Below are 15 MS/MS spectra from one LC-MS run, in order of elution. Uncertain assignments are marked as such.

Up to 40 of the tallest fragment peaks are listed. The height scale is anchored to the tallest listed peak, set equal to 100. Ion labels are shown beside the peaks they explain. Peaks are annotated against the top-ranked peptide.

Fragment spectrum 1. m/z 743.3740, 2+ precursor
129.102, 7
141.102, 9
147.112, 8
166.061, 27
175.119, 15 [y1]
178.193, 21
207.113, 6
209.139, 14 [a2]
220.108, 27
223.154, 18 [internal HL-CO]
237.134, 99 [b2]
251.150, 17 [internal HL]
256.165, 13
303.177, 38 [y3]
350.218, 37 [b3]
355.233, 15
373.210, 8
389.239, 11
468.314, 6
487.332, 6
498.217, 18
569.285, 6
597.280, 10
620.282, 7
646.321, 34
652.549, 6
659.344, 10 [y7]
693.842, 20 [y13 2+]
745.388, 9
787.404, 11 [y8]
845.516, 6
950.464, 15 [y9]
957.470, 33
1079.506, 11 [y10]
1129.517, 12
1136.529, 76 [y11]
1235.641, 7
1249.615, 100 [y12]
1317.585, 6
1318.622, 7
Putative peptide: VHLGEYQAAVDGAR, probability 0.99

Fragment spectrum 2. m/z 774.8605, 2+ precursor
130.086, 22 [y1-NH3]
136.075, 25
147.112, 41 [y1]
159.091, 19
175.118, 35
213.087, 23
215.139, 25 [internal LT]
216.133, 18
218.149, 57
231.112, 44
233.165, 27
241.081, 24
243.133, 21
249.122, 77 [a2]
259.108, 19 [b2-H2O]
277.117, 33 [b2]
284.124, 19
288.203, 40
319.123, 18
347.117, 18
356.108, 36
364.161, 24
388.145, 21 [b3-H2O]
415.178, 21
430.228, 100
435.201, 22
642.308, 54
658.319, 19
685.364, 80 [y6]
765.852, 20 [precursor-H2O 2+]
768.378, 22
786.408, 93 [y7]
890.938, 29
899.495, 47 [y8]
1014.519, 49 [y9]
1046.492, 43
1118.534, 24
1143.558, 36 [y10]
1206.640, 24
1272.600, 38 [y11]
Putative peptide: EFEEDLTGID[Dehydrated]DRK, probability 0.40; EFEEDLTGIDD[Dehydrated]RK, probability 0.40
Localization is not certain.

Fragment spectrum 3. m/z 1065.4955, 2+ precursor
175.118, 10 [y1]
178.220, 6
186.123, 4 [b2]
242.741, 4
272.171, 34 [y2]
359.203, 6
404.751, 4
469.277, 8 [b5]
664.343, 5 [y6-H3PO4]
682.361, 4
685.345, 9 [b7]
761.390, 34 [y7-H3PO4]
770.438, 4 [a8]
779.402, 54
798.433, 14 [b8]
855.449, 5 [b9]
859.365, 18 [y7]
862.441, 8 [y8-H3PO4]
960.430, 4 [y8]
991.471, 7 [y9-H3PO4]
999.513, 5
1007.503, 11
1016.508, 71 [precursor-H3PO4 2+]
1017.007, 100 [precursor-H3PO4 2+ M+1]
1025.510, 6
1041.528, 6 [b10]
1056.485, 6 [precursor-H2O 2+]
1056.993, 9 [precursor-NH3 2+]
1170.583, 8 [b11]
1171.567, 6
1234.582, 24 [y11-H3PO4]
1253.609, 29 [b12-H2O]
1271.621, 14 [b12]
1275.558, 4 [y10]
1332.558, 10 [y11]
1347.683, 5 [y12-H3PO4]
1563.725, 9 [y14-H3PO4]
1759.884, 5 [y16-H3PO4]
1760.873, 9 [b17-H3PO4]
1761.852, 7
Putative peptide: KGSPVSEIGWETPPPES[Phospho]PR, probability 0.60; KGSPVSEIGWET[Phospho]PPPESPR, probability 0.20
Localization is not certain.

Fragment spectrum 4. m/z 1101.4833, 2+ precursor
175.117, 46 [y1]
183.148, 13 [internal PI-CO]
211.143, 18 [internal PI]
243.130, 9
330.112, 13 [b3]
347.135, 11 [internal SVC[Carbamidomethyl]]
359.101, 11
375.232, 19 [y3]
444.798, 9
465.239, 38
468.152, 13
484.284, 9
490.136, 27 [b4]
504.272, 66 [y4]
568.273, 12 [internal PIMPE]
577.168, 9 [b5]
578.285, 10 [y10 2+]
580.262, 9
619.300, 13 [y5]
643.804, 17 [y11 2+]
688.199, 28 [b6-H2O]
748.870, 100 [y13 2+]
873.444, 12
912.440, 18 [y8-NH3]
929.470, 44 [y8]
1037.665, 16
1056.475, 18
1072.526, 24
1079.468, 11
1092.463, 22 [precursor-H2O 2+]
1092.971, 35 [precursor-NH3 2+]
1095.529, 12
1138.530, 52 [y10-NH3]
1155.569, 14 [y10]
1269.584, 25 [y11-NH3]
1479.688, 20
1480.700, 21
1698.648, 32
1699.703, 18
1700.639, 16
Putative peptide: C[Pyro-carbamidomethyl]SVC[Carbamidomethyl]SEPIMPEPGRDETVR, probability 0.70

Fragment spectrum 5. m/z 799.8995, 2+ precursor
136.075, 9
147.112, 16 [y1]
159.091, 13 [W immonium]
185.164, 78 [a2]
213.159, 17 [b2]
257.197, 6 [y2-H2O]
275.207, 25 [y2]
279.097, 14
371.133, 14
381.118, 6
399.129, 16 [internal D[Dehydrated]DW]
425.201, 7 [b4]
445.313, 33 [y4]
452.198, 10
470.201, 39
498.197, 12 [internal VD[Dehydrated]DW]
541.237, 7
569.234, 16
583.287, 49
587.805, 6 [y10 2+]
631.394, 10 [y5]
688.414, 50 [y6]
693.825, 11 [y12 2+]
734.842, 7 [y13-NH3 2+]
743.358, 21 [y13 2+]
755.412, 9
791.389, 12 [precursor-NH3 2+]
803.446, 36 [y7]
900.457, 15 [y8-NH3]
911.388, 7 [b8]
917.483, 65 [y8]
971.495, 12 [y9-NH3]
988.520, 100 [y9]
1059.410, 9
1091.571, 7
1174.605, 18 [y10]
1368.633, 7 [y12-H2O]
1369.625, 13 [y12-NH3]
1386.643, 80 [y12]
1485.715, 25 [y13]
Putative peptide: IVD[Dehydrated]DWANDGWGLKK, probability 0.45; IVDD[Dehydrated]WANDGWGLKK, probability 0.45
Localization is not certain.

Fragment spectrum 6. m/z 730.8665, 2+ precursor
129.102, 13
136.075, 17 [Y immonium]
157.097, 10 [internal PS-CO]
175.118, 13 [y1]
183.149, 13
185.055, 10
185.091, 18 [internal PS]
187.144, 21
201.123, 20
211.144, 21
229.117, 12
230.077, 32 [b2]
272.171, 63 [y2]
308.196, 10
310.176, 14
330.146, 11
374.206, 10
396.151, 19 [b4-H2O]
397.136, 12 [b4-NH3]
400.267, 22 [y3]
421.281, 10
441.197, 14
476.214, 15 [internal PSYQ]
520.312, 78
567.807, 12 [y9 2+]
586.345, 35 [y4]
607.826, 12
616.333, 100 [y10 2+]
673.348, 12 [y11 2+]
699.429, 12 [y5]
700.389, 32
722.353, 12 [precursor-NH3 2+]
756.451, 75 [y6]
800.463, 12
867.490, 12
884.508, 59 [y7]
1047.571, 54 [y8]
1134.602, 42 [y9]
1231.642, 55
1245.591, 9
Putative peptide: DNPSYQGIWKPR, probability 0.99

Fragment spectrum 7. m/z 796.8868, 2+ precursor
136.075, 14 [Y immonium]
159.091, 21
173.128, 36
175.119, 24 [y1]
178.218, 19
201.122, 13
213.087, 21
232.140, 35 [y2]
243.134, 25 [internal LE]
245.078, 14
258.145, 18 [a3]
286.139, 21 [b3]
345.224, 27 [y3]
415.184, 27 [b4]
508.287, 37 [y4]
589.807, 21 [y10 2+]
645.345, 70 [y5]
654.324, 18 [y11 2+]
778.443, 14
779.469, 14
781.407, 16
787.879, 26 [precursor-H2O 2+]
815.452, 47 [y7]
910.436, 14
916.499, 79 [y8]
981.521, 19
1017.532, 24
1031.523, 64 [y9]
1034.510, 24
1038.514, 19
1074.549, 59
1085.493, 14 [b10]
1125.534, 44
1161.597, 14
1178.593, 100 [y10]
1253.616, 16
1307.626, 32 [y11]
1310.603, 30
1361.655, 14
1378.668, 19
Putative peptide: N[Deamidated]GLEFDTGIHYIGR, probability 0.98

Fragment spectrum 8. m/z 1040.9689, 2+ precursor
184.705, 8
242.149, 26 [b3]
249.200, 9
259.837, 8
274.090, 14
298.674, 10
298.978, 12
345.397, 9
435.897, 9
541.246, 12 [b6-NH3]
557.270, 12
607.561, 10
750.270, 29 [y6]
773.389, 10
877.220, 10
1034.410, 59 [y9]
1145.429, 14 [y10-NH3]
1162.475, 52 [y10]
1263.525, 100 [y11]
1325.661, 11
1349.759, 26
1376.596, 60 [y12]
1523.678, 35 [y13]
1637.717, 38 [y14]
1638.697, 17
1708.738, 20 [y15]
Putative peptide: GALMANFLTQGQVC[Carbamidomethyl]C[Carbamidomethyl]N[Ammonia-loss]GTR, probability 0.70

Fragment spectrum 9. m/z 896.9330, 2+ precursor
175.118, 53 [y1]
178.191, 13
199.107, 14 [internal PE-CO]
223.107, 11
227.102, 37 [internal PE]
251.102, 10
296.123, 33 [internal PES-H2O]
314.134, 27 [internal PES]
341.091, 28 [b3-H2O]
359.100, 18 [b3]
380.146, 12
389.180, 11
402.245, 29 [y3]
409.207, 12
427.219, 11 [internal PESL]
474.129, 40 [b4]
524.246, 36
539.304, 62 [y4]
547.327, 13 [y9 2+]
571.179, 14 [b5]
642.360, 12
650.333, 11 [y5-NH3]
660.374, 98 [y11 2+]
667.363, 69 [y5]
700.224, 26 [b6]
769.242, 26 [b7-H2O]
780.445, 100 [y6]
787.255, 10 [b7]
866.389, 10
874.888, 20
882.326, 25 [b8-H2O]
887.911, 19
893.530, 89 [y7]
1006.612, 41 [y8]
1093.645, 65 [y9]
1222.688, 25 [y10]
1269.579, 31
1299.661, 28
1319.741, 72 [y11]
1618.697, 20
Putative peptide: C[Pyro-carbamidomethyl]SQDPESLLLQHNLR, probability 0.70

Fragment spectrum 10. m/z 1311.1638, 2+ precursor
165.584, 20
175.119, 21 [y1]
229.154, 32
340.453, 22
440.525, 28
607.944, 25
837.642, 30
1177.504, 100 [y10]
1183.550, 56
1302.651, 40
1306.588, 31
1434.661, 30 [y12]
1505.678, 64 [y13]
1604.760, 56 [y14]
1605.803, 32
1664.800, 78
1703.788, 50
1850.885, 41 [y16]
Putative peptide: LTNTNLLFVVAEKPLC[Carbamidomethyl]SQC[Carbamidomethyl]EAGR as its M+1 isotope, probability 0.90

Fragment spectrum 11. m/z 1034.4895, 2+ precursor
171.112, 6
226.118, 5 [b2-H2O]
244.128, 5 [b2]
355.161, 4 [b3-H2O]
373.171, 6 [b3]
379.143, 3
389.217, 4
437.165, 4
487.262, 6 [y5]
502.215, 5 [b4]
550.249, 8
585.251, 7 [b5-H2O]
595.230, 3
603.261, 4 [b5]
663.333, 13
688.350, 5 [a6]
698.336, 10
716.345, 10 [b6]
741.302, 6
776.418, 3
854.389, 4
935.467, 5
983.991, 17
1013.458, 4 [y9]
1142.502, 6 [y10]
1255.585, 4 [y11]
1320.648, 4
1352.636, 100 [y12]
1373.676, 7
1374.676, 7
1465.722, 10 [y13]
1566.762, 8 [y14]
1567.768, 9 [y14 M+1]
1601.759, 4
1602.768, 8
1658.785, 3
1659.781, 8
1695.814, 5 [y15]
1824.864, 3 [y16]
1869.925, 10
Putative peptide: DKEETLPLED[Dehydrated]GWWGPGTR, probability 0.45; DKEETLPLEDGWWGPGT[Dehydrated]R, probability 0.10
Localization is not certain.

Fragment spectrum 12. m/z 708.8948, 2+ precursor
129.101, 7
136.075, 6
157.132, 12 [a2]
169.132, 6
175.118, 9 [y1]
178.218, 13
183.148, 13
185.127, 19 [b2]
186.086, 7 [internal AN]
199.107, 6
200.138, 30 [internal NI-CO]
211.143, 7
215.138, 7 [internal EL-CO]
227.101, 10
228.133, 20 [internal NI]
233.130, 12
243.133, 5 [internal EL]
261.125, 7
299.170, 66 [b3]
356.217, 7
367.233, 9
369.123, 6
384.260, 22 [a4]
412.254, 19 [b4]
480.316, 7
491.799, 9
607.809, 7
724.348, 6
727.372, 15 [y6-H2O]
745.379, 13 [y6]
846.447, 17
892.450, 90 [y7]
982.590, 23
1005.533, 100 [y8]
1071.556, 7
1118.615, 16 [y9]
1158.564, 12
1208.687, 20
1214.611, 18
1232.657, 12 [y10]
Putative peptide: LANILFT[Formyl]QELAR, probability 0.85

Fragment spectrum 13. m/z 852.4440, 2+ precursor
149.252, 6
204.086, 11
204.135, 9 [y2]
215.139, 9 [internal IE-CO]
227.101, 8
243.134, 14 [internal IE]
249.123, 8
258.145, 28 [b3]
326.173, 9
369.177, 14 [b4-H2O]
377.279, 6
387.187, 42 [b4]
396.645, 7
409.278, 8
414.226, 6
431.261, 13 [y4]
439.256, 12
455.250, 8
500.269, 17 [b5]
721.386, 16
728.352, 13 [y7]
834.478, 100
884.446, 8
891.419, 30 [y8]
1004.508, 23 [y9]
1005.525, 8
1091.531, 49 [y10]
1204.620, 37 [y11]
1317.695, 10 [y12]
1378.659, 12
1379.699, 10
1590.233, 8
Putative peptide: SGIEILSLYD[Dehydrated]AENLGK, probability 0.75; SGIEILSLYDAE[Dehydrated]NLGK, probability 0.10
Localization is not certain.

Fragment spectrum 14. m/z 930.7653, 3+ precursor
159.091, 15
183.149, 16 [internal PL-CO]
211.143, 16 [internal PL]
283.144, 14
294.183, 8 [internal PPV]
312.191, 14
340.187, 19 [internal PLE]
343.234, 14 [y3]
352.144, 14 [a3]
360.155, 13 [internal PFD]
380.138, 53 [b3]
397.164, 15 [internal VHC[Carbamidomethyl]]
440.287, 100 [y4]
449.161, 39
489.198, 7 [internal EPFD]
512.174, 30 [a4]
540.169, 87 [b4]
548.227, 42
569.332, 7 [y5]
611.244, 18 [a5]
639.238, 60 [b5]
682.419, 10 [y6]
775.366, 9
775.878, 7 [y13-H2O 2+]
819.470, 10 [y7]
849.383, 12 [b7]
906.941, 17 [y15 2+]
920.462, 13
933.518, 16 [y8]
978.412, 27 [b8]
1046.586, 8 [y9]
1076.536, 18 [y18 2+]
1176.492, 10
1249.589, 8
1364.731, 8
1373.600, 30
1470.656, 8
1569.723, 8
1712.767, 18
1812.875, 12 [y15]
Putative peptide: C[Pyro-carbamidomethyl]VHC[Carbamidomethyl]VPLEPFDEDYLNHLEPPVK, probability 0.70

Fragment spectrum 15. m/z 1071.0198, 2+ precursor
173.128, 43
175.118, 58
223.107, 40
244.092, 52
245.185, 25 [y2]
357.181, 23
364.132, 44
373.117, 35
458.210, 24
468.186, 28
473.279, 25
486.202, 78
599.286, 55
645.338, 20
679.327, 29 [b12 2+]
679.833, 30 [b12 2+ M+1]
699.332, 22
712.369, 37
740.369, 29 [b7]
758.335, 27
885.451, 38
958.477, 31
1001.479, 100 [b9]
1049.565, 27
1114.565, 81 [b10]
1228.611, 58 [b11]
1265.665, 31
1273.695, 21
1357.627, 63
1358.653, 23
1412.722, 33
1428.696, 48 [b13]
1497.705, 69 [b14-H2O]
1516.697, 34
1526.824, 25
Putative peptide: GVFHGIENFINEASYMSIL, probability 0.90

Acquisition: The sample was obtained from Homo sapiens. Conditions of this sample: material: retinal pigment epithelium, organelle-enriched fraction; clinical group: early AMD (Minnesota Grading System stage 2). The protease here was trypsin. Instrument = Orbitrap Fusion Lumos.